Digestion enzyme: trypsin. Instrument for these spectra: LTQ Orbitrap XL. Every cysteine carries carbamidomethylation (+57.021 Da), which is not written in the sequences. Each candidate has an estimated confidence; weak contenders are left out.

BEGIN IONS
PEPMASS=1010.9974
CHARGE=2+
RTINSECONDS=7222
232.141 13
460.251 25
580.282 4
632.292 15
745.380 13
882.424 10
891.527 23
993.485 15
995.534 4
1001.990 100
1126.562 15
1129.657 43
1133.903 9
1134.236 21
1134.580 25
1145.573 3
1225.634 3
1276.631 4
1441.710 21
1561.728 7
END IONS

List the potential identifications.
EKANHSEVMHIIGDVEGR
ID confidence: 0.99

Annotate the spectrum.
  232.141 y2
  460.251 y4
  632.292 y6
  745.380 y7
  995.534 y9
  1126.562 y10
  1225.634 y11
  1441.710 y13
  882.424 y16(2+)
  580.282 b5
  1561.728 b14
  1001.990 prec-18(2+)

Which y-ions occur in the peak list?
y2, y4, y6, y7, y9, y10, y11, y13 and y16.